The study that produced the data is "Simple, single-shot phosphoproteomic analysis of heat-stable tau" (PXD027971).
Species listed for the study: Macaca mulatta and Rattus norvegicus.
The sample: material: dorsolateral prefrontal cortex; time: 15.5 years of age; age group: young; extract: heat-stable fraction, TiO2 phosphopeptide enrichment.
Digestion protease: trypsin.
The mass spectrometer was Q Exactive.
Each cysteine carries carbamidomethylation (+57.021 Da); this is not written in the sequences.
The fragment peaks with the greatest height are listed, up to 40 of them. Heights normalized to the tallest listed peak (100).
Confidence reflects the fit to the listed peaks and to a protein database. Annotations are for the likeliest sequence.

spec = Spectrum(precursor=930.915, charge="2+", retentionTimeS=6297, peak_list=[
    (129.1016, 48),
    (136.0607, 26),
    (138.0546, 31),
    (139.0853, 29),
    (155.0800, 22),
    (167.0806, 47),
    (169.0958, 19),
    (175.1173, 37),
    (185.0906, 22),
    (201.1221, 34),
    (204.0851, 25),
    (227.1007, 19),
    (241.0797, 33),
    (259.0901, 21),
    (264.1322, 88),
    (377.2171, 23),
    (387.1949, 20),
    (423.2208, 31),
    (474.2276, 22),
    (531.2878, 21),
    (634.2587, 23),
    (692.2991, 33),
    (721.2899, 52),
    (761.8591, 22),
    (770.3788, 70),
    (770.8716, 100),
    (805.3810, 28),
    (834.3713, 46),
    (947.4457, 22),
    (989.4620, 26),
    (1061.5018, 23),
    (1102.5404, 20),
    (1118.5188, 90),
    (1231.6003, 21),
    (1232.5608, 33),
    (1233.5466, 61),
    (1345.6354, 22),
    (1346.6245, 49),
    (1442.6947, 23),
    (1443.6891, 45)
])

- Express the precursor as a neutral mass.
  1859.815 Da, from (m/z − 1.00728) × 2.

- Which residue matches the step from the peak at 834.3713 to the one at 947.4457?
  A gap of 113.0744 fits leucine or isoleucine (L/I), residue mass 113.0841.

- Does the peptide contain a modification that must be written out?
  Yes. What should be reported: phosphorylation on S3.

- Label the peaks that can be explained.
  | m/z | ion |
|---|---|
| 175.1173 | y1 |
| 387.1949 | y3 |
| 474.2276 | y4 |
| 634.2587 | y5 |
| 721.2899 | y6 |
| 834.3713 | y7 |
| 947.4457 | y8 |
| 1061.5018 | y9 |
| 1118.5188 | y10 |
| 1232.5608 | y11 |
| 1345.6354 | y12 |
| 1442.6947 | y13 |
| 770.3788 | y14 2+ |
| 155.0800 | b2 |
| 761.8591 | y14-NH3 2+ |
| 531.2878 | b6-H3PO4 |

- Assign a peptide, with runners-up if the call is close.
  GPS[Phospho]PPLNGNILSCSPDR - 0.99

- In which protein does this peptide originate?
  Microtubule associated protein 1A (MAP1A, F6VXP6, Macaca mulatta), residues 2259 to 2275; number of other genes with the same peptide: 1.